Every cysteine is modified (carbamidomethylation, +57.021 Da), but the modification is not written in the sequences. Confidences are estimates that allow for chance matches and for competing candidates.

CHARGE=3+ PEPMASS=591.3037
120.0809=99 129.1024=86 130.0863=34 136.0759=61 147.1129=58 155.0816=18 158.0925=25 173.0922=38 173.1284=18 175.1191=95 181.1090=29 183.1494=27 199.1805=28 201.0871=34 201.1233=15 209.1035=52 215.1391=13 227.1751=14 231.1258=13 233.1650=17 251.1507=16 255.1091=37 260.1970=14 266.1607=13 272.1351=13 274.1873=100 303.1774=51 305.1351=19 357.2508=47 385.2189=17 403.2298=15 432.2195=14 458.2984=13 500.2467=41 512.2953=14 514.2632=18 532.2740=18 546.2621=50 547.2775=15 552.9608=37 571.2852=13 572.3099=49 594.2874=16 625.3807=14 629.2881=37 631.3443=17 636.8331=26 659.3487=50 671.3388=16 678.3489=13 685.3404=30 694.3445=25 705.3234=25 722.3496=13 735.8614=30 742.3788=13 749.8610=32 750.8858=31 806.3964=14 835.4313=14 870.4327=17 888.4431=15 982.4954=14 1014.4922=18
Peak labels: [(136.0759, "immonium Y"), (158.0925, "y1-17"), (175.1191, "y1"), (266.1607, "b2"), (303.1774, "y2"), (432.2195, "y3"), (546.2621, "y4"), (659.3487, "y5"), (1014.4922, "b8")]
Best candidate: KHLLEYDDVLNEQR
Confidence: near certain
Other contenders: nothing close
Mods: none; Mass error: -0.4 ppm; Bond coverage: 7 of 13; Organism: Treponema denticola; Observed mass: 1770.889 Da; Order not shown by the fragments: K1-H2, L3-D8

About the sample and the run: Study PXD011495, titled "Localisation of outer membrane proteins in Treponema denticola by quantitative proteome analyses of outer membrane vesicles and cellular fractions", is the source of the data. The sample originates from Treponema denticola ATCC 35405. Sample conditions: strain: ATCC 35405. Protease for the digest: trypsin. Mass spectrometer: Q Exactive.